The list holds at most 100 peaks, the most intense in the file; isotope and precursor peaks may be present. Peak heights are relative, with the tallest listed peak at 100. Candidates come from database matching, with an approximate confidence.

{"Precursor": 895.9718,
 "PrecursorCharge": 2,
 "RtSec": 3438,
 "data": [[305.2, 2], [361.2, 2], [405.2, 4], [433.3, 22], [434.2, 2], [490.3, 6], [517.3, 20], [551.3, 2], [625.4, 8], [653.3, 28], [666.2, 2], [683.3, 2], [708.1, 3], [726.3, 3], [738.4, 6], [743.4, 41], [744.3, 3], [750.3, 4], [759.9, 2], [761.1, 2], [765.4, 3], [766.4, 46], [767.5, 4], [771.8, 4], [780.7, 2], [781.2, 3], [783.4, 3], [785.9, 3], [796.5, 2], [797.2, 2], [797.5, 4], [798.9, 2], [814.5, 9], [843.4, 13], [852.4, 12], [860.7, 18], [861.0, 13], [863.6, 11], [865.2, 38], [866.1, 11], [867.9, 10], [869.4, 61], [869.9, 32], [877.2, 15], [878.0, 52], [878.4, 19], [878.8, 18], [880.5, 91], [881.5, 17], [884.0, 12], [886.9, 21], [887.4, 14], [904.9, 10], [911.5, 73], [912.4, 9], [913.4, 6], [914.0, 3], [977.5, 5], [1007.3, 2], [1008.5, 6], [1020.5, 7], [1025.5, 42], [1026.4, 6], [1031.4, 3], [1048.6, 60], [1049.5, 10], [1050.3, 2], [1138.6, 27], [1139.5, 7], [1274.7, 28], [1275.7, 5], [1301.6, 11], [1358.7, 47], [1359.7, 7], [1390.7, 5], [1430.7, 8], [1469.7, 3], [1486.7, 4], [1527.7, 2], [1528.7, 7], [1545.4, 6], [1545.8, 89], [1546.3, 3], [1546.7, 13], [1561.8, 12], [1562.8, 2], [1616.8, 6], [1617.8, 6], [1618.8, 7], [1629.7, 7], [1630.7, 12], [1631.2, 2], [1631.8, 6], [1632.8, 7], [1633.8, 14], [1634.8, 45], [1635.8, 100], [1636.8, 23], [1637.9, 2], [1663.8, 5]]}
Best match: [TMTpro]-QGYLNPAPEGVDAR (firm, 99%)
PTMs: a TMTpro tag on the N-terminus; Calculated mass: 1789.9284 Da; Precursor error: +0.4 ppm; Matched intensity: 54%; Bond coverage: 11 of 13; From protein: Putative serine protease (KY5_1493, A0A291Q463); Protein positions: 168-181; Measured neutral mass: 1789.929 Da
Identified fragments:
- 361.2: y3
- 517.3: y5
- 743.4: y7
- 814.5: y8
- 911.5: y9
- 1025.5: y10
- 1138.6: y11
- 1301.6: y12
- 1358.7: y13
- 433.3: b1
- 490.3: b2
- 653.3: b3
- 766.4: b4
- 880.5: b5
- 977.5: b6
- 1048.6: b7
- 1274.7: b9
- 1430.7: b11
- 1545.8: b12
- 1616.8: b13
- 726.3: y7-NH3
- 1008.5: y10-NH3
- 863.6: b5-NH3
- 1527.7: b12-H2O
- 1528.7: b12-NH3
- 405.2: a1
- 625.4: a3
- 738.4: a4
- 1020.5: a7
- 886.9: prec-H2O++
- 434.2: b1 13C
- 744.3: y7 13C
- 767.5: b4 13C
- 881.5: b5 13C
- 912.4: y9 13C
- 1026.4: y10 13C
- 1049.5: b7 13C
- 1139.5: y11 13C
- 1275.7: b9 13C
- 1359.7: y13 13C
- 1617.8: b13 13C

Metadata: Sample origin: Streptomyces formicae. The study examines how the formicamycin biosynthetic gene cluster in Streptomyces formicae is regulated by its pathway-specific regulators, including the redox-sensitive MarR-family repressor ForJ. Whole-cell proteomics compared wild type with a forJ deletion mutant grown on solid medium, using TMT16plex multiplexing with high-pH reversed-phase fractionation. Protein digestion was performed with trypsin. These are CID spectra acquired on Orbitrap Eclipse. The fragment scans are low resolution (about ±0.5 m/z).